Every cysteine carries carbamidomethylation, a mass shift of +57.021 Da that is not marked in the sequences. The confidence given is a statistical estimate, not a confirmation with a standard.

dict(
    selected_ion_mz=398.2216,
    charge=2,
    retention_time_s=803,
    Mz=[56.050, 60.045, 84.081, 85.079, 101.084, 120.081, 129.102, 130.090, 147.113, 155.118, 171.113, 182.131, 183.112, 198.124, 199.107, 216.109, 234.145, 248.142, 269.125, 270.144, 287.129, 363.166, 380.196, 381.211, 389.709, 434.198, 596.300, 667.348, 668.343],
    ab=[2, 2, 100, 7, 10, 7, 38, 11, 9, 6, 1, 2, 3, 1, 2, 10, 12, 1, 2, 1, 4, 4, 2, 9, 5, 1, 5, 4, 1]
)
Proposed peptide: KASQFSK (99%)
Mods: none
Mass error: -0.0 ppm
Intensity explained: 76%
Backbone bonds with an ion: 5 of 6
Protein: Small ribosomal subunit protein uS9 (rpsI, Q97SN4)
Location: 123-129
Precursor neutral mass: 794.429 Da
Residues the ladder does not order: S3-Q4
Assigned peaks: 60.045 = imm. S; 84.081 = imm. K-NH3; 120.081 = imm. F; 129.102 = y1-H2O+; 147.113 = y1+; 182.131 = b2-H2O+; 183.112 = b2-NH3+; 234.145 = y2+; 270.144 = b3-NH3+; 363.166 = internal SQF; 381.211 = y3+; 389.709 = precursor-NH3++; 596.300 = y5+; 667.348 = y6+

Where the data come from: Organism: Streptococcus pneumoniae TIGR4. Protease: trypsin. For these measurements the instrument was Q Exactive HF.